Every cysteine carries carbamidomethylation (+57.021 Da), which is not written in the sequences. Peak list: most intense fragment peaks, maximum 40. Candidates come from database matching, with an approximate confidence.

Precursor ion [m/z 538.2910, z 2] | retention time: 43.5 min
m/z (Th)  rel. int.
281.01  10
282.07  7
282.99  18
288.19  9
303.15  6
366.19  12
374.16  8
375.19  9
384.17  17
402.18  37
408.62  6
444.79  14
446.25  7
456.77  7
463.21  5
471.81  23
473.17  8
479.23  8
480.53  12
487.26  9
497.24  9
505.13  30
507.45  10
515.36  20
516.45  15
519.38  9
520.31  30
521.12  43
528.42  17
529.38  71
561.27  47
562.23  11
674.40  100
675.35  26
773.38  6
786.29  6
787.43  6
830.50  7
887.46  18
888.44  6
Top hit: STGGVIN[Deamidated]AVTR - near certain
PTMs: deamidation on N7
Backbone bonds with an ion: 7 of 10
Residues whose order the peaks leave open: S1-T2, V9-R11
Fragment assignments:
- b4, 303.15
- a5, 374.16
- y3, 375.19
- b5-H2O, 384.17
- b5, 402.18
- y4, 446.25
- a6, 487.26
- b6-H2O, 497.24
- b6, 515.36
- precursor-H2O 2+, 529.38
- y5, 561.27
- y5 iso1, 562.23
- y6, 674.40
- y6 iso1, 675.35
- y7, 773.38
- y8, 830.50
- y9, 887.46
- y9 iso1, 888.44

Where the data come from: This one is from Myxococcus xanthus DK 1622. The sample: strain: DK1622; material: colony cells from interaction zone; medium: CTT agar (1.5%); pairing: wild type with wild type (non-boundary); genotype: wild type. Cleavage enzyme: trypsin. Spectra from LTQ Orbitrap Velos, fragmentation method CID. Expect fragment mass errors of up to 0.5 m/z.